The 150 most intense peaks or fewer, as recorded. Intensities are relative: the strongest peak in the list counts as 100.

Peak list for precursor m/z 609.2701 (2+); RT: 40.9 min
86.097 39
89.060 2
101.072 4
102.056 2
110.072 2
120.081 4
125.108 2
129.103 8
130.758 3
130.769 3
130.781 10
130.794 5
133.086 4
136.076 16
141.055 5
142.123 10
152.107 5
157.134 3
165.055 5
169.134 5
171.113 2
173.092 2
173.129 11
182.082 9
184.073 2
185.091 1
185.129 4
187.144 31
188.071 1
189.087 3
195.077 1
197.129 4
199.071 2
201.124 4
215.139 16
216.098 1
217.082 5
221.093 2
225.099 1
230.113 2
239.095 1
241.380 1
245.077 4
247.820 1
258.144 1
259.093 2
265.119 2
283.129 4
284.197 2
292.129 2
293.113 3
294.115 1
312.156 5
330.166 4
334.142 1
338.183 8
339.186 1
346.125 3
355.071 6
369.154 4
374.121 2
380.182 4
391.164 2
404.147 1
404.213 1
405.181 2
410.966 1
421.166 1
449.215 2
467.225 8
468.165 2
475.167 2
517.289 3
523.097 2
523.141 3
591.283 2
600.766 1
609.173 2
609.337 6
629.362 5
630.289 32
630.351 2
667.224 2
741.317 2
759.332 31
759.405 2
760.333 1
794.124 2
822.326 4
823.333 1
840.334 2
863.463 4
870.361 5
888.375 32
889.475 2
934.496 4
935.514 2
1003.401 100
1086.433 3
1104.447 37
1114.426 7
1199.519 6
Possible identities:
  LTDEEYERY, probability 99%
Formula: C53H76N12O21
Theoretical neutral mass: 1216.5248 Da
Matched intensity: 66%
Backbone bonds with an ion: 8 of 8
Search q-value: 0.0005
From protein: PDZ domain-containing protein 4 (PDZD4, Q76G19)
Residues: 349-357
Taxon: Homo sapiens
Matched peaks:
86.097  immonium L/I
102.056  immonium E
136.076  immonium Y
182.082  y1
187.144  a2
189.087  TD-CO internal
197.129  b2-H2O
199.071  TD-H2O internal
215.139  b2
217.082  TD internal
245.077  DE internal
259.093  EE internal
265.119  EY-CO internal
293.113  EY internal
294.115  EY internal isotope
312.156  b3-H2O
330.166  b3
338.183  y2
339.186  y2 isotope
346.125  TDE internal
374.121  DEE internal
449.215  y3-H2O
467.225  y3
475.167  TDEE internal
630.289  y4
741.317  y5-H2O
759.332  y5
760.333  y5 isotope
870.361  y6-H2O
888.375  y6
1003.401  y7
1086.433  y8-H2O
1104.447  y8

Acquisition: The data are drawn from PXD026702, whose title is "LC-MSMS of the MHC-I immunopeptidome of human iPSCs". The sample analysed here came from Homo sapiens. No enzymatic digestion preceded the measurement of these peptides. For these measurements the instrument was Q Exactive HF.